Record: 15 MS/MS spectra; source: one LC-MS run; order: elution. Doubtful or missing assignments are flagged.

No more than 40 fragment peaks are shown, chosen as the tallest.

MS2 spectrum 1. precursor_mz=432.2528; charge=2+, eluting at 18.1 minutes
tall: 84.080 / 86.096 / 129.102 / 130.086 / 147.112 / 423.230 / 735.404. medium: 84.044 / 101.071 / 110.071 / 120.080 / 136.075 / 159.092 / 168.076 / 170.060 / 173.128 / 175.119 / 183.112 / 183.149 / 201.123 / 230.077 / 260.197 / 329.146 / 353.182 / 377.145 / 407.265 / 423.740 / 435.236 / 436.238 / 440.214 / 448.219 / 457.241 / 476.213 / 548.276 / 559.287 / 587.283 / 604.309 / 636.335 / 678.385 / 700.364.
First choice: KVNDFIK
Confidence: about even
Lower-ranked matches: KVDNFIK, less likely
Fragment matches for the first candidate:
- y1, 147.112
- y2, 260.197
- y3, 407.265
- y5, 636.335
- y6, 735.404
- b4, 457.241
- b5, 604.309
- y1-H2O, 129.102
- y1-NH3, 130.086
- b4-NH3, 440.214
- b5-NH3, 587.283
- b6-NH3, 700.364
- parent-NH3^2+, 423.740
- internal VND, 329.146
- internal NDF, 377.145
- internal VNDF, 476.213
- imm(K-NH3), 84.080
- imm(L/I), 86.096
- imm(F), 120.080

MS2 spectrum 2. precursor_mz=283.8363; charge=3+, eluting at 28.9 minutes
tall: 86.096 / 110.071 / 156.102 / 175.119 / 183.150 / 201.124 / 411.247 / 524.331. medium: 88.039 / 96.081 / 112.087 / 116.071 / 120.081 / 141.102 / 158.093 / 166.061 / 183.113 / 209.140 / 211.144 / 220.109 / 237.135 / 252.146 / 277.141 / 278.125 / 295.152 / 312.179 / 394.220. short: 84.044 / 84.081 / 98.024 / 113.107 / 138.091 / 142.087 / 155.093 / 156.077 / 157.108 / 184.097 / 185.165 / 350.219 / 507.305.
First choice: DIPIVHR
Confidence: almost certain
Precursor mass error: +0.3 ppm
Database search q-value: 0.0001
Species: Toxoplasma gondii
Fragment matches:
- y1, 175.119
- y2, 312.179
- y3, 411.247
- y4, 524.331
- y1-H2O, 157.108
- y1-NH3, 158.093
- y2-NH3, 295.152
- y3-NH3, 394.220
- y4-NH3, 507.305
- a1, 88.039
- a2, 201.124
- internal IP-CO, 183.150
- internal VH-CO, 209.140
- internal IP, 211.144
- internal VH, 237.135
- internal IVH, 350.219
- imm(L/I), 86.096
- imm(H), 110.071
- imm(R-NH3), 112.087

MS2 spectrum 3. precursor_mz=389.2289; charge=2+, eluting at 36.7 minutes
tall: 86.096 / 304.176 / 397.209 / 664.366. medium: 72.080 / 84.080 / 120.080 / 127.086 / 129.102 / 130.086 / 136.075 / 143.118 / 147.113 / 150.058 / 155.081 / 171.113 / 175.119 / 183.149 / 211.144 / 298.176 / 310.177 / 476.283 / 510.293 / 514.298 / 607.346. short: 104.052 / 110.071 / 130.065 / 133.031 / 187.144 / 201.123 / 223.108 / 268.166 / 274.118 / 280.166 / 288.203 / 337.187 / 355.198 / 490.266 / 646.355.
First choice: LGPLSYK
Confidence: almost certain
Precursor mass error: +0.0 ppm
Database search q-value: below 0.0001
Species: Toxoplasma gondii
Fragment matches:
- y1, 147.113
- y2, 310.177
- y3, 397.209
- y4, 510.293
- y5, 607.346
- y5^2+, 304.176
- y6, 664.366
- b2, 171.113
- b3, 268.166
- y1-H2O, 129.102
- y1-NH3, 130.086
- y6-H2O, 646.355
- a2, 143.118
- internal GP-CO, 127.086
- internal GP, 155.081
- internal PL-CO, 183.149
- internal LS, 201.123
- internal PL, 211.144
- internal PLS-H2O, 280.166
- internal PLS, 298.176
- internal GPLS, 355.198
- imm(K-NH3), 84.080
- imm(L/I), 86.096
- imm(Y), 136.075

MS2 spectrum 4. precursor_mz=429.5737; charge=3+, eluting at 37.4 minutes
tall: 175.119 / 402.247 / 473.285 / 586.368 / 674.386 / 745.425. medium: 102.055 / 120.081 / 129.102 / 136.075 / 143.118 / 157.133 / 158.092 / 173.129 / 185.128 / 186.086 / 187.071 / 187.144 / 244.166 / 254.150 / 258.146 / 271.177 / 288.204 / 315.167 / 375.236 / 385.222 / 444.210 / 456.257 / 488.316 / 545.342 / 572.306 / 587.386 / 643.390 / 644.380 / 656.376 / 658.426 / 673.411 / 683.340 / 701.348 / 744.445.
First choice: KETVGGELANLR
Confidence: almost certain
Precursor mass error: +0.2 ppm
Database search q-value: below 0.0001
Species: Toxoplasma gondii
Fragment matches:
- y1, 175.119
- y2, 288.204
- y3, 402.247
- y4, 473.285
- y5, 586.368
- b2, 258.146
- b6, 572.306
- b7, 701.348
- y1-NH3, 158.092
- y2-NH3, 271.177
- y3-NH3, 385.222
- y4-NH3, 456.257
- b7-H2O, 683.340
- internal LA-CO, 157.133
- internal LA, 185.128
- internal AN, 186.086
- internal GE, 187.071
- internal TVGG, 315.167
- imm(E), 102.055

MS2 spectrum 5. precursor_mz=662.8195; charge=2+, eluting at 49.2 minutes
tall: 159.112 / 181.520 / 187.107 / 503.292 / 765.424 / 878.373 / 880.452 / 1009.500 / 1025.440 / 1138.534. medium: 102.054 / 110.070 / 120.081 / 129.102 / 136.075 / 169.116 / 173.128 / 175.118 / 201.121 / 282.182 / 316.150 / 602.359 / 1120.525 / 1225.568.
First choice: VSIFSEPEDSSK
Confidence: highly likely
Precursor mass error: +3.8 ppm
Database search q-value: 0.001
Species: Toxoplasma gondii
Fragment matches:
- y8, 878.373
- y9, 1025.440
- y10, 1138.534
- y11, 1225.568
- b2, 187.107
- y1-H2O, 129.102
- y10-H2O, 1120.525
- b3-H2O, 282.182
- a2, 159.112
- internal SI-CO, 173.128
- internal SI, 201.121
- imm(E), 102.054
- imm(F), 120.081

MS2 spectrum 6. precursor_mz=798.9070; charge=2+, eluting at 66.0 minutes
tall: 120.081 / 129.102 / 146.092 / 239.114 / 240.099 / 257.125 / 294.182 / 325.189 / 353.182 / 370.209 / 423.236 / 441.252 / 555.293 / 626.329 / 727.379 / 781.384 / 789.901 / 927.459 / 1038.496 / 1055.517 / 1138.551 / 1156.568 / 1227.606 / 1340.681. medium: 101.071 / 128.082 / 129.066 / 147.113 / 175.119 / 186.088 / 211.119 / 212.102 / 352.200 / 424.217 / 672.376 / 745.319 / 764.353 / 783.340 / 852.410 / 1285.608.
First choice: QQLATQEATANFFK
Confidence: almost certain
Precursor mass error: +3.2 ppm
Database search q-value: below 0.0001
Species: Toxoplasma gondii
Fragment matches:
- y1, 147.113
- y2, 294.182
- y4, 555.293
- y5, 626.329
- y6, 727.379
- y8, 927.459
- y9, 1055.517
- y11, 1227.606
- y12, 1340.681
- b2, 257.125
- b3, 370.209
- b4, 441.252
- b11, 1156.568
- y1-H2O, 129.102
- y9-NH3, 1038.496
- b2-H2O, 239.114
- b2-NH3, 240.099
- b3-H2O, 352.200
- b3-NH3, 353.182
- b4-H2O, 423.236
- b4-NH3, 424.217
- b7-H2O, 781.384
- b11-H2O, 1138.551
- b12-H2O, 1285.608
- a1, 101.071
- parent-H2O^2+, 789.901
- internal AN, 186.088
- imm(F), 120.081

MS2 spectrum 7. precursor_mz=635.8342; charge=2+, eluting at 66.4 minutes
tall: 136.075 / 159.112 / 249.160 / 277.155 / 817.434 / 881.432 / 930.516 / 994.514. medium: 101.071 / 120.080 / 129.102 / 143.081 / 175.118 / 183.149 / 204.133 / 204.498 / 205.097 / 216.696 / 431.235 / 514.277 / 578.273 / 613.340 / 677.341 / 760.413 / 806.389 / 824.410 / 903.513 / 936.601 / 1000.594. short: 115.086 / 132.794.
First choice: LYIGFVM[Oxidation]QQR
Confidence: almost certain
Precursor mass error: -0.1 ppm
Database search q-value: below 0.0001
Species: Toxoplasma gondii
Fragment matches:
- y1, 175.118
- y3, 431.235
- y4, 578.273
- y5, 677.341
- y6, 824.410
- y7, 881.432
- y8, 994.514
- b2, 277.155
- y4-CH4SO, 514.277
- y5-CH4SO, 613.340
- y6-CH4SO, 760.413
- y7-CH4SO, 817.434
- y8-CH4SO, 930.516
- a2, 249.160
- internal GF, 205.097
- imm(Q), 101.071
- imm(F), 120.080
- imm(Y), 136.075

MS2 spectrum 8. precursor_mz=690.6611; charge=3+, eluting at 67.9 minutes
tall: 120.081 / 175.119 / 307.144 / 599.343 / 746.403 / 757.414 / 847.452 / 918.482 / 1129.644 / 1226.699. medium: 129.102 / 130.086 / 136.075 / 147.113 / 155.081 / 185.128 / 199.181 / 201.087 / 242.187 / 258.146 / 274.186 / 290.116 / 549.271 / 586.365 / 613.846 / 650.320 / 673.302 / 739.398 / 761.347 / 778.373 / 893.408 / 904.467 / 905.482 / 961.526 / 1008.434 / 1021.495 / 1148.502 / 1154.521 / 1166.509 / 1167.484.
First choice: LAEEAEASGFM[Oxidation]ATC[Carbamidomethyl]QAIVR
Confidence: highly likely
Precursor mass error: +2.7 ppm
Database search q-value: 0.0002
Species: Toxoplasma gondii
Fragment matches:
- y1, 175.119
- y2, 274.186
- y5, 586.365
- y6, 746.403
- y7, 847.452
- y8, 918.482
- b2, 185.128
- imm(F), 120.081

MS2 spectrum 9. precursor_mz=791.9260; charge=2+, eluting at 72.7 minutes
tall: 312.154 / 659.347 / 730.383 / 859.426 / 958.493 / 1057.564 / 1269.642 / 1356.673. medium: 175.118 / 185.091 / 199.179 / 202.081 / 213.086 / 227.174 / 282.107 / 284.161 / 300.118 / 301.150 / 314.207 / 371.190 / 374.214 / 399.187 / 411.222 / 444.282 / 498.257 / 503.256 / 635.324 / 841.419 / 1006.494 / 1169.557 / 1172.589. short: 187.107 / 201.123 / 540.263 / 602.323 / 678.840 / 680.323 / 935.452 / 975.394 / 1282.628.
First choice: LLSPDVVEAGVEQAR
Confidence: almost certain
Precursor mass error: +0.8 ppm
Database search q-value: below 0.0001
Species: Toxoplasma gondii
Fragment matches:
- y1, 175.118
- y3, 374.214
- y4, 503.256
- y5, 602.323
- y6, 659.347
- y7, 730.383
- y8, 859.426
- y9, 958.493
- y10, 1057.564
- y11, 1172.589
- y12, 1269.642
- y12^2+, 635.324
- y13, 1356.673
- y13^2+, 678.840
- b2, 227.174
- b3, 314.207
- y8-H2O, 841.419
- a2, 199.179
- internal SP, 185.091
- internal LS, 201.123
- internal PD, 213.086
- internal SPD-H2O, 282.107
- internal SPD, 300.118
- internal PDV, 312.154
- internal SPDV, 399.187
- internal PDVV, 411.222
- internal PDVVE, 540.263

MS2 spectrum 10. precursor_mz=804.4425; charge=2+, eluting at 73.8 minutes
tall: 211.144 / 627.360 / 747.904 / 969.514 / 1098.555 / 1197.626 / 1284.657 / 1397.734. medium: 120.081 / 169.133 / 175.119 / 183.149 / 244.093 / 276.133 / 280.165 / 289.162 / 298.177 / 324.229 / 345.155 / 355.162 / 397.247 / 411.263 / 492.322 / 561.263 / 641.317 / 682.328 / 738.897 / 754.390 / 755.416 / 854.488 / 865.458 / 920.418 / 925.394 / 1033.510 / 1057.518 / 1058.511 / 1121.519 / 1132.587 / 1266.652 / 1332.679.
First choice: LPLSVEDVQPQLNR
Confidence: almost certain
Precursor mass error: +1.6 ppm
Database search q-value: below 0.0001
Fragment matches:
- y1, 175.119
- y2, 289.162
- y5, 627.360
- y6, 755.416
- y7, 854.488
- y8, 969.514
- y9, 1098.555
- y10, 1197.626
- y11, 1284.657
- y12, 1397.734
- y13^2+, 747.904
- b2, 211.144
- b3, 324.229
- b4, 411.263
- y11-H2O, 1266.652
- y13-H2O^2+, 738.897
- b5-H2O, 492.322
- a2, 183.149
- internal PLS-H2O, 280.165
- internal PLS, 298.177
- internal PLSV, 397.247
- internal PLSVED, 641.317

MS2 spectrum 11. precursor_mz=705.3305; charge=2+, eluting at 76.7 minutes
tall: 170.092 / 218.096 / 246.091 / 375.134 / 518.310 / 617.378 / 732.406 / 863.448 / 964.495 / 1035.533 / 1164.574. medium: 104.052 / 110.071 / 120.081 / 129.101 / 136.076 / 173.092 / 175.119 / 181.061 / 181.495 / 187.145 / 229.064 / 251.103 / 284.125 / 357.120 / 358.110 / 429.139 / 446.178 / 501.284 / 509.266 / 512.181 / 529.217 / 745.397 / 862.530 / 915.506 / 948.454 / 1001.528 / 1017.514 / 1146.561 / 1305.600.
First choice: NMEATMDVPVFR
Confidence: almost certain
Precursor mass error: -1.0 ppm
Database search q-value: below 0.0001
Species: Toxoplasma gondii
Fragment matches:
- y1, 175.119
- y4, 518.310
- y5, 617.378
- y6, 732.406
- y7, 863.448
- y8, 964.495
- y9, 1035.533
- y10, 1164.574
- b2, 246.091
- b3, 375.134
- y4-NH3, 501.284
- y9-H2O, 1017.514
- y9-H2O^2+, 509.266
- y10-H2O, 1146.561
- b2-NH3, 229.064
- b3-H2O, 357.120
- b3-NH3, 358.110
- a2, 218.096
- internal AT, 173.092
- imm(M), 104.052
- imm(F), 120.081

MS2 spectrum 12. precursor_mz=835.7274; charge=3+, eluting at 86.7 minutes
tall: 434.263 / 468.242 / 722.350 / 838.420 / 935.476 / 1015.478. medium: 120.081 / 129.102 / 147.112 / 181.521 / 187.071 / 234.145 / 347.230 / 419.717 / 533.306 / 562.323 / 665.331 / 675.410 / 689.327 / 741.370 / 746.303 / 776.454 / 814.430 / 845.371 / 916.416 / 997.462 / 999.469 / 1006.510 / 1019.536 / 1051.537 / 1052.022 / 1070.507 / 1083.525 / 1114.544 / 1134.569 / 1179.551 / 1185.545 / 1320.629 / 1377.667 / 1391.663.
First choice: LPALTTGDDDADGEGAAPPGSAFFGR
Confidence: highly likely
Precursor mass error: +5.9 ppm
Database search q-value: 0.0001
Species: Toxoplasma gondii
Fragment matches:
- y7, 741.370
- y8, 838.420
- y8^2+, 419.717
- y9, 935.476
- y9^2+, 468.242
- y10, 1006.510
- y12, 1134.569
- y14, 1320.629
- b10, 999.469
- b11, 1070.507
- b12, 1185.545
- internal DA, 187.071
- imm(F), 120.081
Probably co-isolated: VPAGFEEDLGVAGEDDQTLQSLSK, 3+, precursor 835.74. Ions: y1 147.112, y2 234.145, y3 347.230, y4 434.263, y5 562.323, y6 675.410, y7 776.454, b8 845.371, b10 1015.478, y9 1019.536, b11 1114.544, y13 1391.663

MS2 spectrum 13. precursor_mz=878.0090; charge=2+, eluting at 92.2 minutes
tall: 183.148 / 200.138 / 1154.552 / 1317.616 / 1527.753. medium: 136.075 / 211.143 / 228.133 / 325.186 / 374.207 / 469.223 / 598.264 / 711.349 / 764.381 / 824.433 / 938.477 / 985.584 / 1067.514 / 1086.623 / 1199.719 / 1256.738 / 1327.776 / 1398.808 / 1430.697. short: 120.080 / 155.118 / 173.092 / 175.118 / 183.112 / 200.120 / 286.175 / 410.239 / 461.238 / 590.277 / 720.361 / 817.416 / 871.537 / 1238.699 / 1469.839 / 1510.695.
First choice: TALAAAGLTNTGALIAGLR
Confidence: highly likely
Precursor mass error: -0.9 ppm
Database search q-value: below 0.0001
Species: Toxoplasma gondii
Fragment matches:
- y1, 175.118
- y9, 871.537
- y10, 985.584
- y11, 1086.623
- y12, 1199.719
- y13, 1256.738
- y14, 1327.776
- y15, 1398.808
- y16, 1469.839
- b2, 173.092
- b3, 286.175
- y13-H2O, 1238.699
- b5-H2O, 410.239

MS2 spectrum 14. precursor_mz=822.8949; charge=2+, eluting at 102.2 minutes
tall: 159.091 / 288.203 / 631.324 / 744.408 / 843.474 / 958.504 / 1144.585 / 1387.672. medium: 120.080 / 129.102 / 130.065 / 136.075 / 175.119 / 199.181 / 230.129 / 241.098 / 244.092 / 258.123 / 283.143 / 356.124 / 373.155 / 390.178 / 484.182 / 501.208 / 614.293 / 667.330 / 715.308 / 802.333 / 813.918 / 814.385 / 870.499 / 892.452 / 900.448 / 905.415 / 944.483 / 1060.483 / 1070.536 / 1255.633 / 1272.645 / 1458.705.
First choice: WADQWDVLPMDLR
Confidence: almost certain
Precursor mass error: -0.8 ppm
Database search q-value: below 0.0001
Species: Toxoplasma gondii
Fragment matches:
- y1, 175.119
- y2, 288.203
- y5, 631.324
- y6, 744.408
- y7, 843.474
- y8, 958.504
- y9, 1144.585
- y10, 1272.645
- y11, 1387.672
- y12, 1458.705
- b2, 258.123
- b3, 373.155
- b4, 501.208
- y5-NH3, 614.293
- b4-NH3, 484.182
- a2, 230.129
- parent-NH3^2+, 814.385
- internal DQ, 244.092
- imm(W), 159.091

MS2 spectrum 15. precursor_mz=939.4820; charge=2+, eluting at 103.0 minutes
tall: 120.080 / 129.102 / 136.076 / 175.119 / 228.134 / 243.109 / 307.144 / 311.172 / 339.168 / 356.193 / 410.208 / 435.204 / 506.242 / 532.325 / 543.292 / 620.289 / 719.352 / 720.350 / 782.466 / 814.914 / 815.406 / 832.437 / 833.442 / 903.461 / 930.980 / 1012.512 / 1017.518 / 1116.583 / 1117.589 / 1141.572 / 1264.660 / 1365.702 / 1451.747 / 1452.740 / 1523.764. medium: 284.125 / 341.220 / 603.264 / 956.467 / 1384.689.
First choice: QNLASTFVNALVNAGAC[Carbamidomethyl]K
Confidence: almost certain
Precursor mass error: +1.6 ppm
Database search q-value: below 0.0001
Species: Toxoplasma gondii
Fragment matches:
- y2, 307.144
- y4, 435.204
- y5, 506.242
- y6, 620.289
- y7, 719.352
- y8, 832.437
- y10, 1017.518
- y11, 1116.583
- y14, 1451.747
- b2, 243.109
- b3, 356.193
- y1-H2O, 129.102
- y6-NH3, 603.264
- y8-NH3, 815.406
- b3-NH3, 339.168
- b4-NH3, 410.208
- parent-NH3^2+, 930.980
- internal NL, 228.134
- imm(F), 120.080

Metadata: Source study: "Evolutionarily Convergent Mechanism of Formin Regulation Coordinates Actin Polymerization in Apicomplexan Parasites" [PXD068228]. This one is from Toxoplasma gondii ME49. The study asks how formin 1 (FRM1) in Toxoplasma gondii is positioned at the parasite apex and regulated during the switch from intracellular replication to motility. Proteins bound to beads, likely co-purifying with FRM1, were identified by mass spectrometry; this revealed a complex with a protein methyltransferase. Sample conditions: strain: ME49; extract: in-gel tryptic digest. The peptides come from proteins digested with trypsin. The experiment used Orbitrap Eclipse as its mass spectrometer.